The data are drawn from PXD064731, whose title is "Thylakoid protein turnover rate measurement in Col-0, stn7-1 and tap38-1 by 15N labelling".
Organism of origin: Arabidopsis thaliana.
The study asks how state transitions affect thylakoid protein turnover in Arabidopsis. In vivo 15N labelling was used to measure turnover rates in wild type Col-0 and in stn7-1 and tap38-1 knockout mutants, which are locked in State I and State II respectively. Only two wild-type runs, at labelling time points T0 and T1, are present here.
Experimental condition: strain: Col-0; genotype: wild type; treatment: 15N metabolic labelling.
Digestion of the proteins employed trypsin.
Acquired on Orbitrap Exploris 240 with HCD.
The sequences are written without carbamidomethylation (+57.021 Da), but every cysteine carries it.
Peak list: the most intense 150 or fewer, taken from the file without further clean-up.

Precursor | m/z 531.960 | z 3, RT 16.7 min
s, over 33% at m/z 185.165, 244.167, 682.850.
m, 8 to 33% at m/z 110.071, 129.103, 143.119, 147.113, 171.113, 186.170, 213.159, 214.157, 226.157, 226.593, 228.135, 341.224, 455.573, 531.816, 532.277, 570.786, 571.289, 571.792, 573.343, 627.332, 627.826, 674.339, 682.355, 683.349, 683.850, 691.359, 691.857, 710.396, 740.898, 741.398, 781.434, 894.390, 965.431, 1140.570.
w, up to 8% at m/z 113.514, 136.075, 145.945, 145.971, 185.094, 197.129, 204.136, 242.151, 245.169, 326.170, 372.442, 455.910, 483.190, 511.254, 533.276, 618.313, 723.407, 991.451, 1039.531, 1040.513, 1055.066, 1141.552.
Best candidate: IVQLTEEAHSNKPK
Confidence: 0.99
Lower-ranked matches: none found
Modifications: none; Formula: C69H116N20O23; Theoretical neutral mass: 1592.8522 Da; Explained intensity: 69%; Bond coverage: 10 of 13; Stretches of unproven order: S10-K12
Fragment ions: 147.113: y1, 244.167: y2, 573.343: y5, 710.396: y6, 781.434: y7, 1039.531: y9, 1140.570: y10, 570.786: y10++, 627.332: y11++, 691.359: y12++, 740.898: y13++, 213.159: b2, 341.224: b3, 129.103: y1-H2O, 226.157: y2-H2O, 511.254: y9-H2O++, 682.355: y12-H2O++, 682.850: y12-NH3++, 185.165: a2, 214.157: internal QL-CO, 228.135: internal VQ, 242.151: internal QL, 110.071: immonium H, 186.170: a2 M+1, 245.169: y2 M+1, 571.289: y10++ M+1, 571.792: y10++ M+2, 683.349: y12-NH3++ M+1, 683.850: y12-NH3++ M+2, 691.857: y12++ M+1, 741.398: y13++ M+1